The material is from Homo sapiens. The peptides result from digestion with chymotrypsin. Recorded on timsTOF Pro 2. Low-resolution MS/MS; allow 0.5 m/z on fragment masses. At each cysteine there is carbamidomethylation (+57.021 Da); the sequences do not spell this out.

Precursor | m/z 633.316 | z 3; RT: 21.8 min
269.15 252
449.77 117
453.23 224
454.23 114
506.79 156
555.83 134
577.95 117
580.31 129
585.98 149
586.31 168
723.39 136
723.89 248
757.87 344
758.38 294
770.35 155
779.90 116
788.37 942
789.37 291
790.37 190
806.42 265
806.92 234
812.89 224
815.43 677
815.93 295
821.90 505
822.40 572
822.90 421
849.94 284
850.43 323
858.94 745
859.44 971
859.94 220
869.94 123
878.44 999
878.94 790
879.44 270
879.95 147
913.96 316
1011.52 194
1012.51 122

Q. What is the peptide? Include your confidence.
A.
1) AALQERLDNVPHTPSSY - very strong

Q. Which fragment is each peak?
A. y2 (269.15) | y4 (453.23) | y7 (788.37) | y13(2+) (757.87) | y14(2+) (821.90) | y15(2+) (878.44) | y15(3+) (586.31) | y16(2+) (913.96) | b9 (1011.52) | b10(2+) (555.83) | b13(2+) (723.39) | b15(2+) (815.43) | b16(2+) (858.94) | y7-H2O (770.35) | b15-H2O(2+) (806.42) | b16-H2O(2+) (849.94) | y7+i (789.37) | b9+i (1012.51)

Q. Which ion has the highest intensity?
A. Peak m/z 878.44 -> y15(2+): the last 15 residues (LQERLDNVPHTPSSY), charge 2+.

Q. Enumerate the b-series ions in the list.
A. b9, b10, b13, b15 and b16.

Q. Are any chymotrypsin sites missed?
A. Cleavage did not occur after L3 and L7; the total is 2.